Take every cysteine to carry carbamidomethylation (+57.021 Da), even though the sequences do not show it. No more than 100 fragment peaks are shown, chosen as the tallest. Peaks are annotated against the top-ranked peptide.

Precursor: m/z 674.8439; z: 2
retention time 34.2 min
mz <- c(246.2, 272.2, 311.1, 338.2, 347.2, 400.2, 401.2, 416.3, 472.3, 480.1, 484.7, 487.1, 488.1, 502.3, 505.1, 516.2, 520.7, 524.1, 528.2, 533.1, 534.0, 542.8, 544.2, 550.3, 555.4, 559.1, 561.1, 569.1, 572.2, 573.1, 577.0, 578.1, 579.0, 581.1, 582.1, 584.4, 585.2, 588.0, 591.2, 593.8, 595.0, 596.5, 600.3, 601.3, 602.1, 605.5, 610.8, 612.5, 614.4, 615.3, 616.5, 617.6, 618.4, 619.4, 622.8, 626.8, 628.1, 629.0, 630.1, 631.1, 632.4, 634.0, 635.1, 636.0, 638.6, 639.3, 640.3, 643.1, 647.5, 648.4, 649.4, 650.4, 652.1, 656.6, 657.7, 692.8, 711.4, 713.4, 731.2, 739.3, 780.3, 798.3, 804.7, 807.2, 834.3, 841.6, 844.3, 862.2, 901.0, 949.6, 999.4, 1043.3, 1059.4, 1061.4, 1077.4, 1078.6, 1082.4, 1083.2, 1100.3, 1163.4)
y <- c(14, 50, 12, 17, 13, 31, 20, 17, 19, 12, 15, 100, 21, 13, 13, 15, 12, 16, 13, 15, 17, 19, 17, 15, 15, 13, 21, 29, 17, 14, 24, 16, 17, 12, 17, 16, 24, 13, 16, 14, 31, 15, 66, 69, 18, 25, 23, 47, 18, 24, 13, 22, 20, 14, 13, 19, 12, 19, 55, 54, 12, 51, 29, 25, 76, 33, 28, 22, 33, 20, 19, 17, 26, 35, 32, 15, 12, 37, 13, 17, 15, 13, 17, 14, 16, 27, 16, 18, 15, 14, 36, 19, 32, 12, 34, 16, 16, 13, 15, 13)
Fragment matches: y2+ +PR at 272.2, y3+ +Q at 400.2, y4+ +S at 487.1, y5+ +I at 600.3, y6+ +I at 713.4, y7+ +Q at 841.6, y9+ +GT at 999.4, y11++ +TT at 601.3, b9+ at 949.6, b10+ +Q at 1077.4, a5+ at 480.1, y4+ M+1 at 488.1
Peptide call: M(+15.99)TTGTQIISQPR (prob. 99%)
Modifications: oxidation on M1 | Elemental formula: C55H97N17O20S | Theoretical neutral mass: 1347.6816 Da | Precursor mass error: -6.2 ppm | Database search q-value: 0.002 | Protein: Protease HtpX (htpX, Q88LQ8) | Residues: 68-79 | Organism: Pseudomonas putida

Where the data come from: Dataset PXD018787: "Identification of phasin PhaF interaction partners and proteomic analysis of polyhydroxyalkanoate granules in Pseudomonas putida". The sample was obtained from Pseudomonas putida KT2440. The sample: strain: KT2440; material: PHA granules; medium: M63 nitrogen-limited minimal medium with 15 mM sodium octanoate; time: 24 hours; extract: glycerol gradient granule isolation. The peptides come from proteins digested with trypsin. Peptides were fragmented with CID and the spectra were recorded on LTQ Orbitrap Velos. Fragment masses are of low resolution, good to about 0.5 m/z.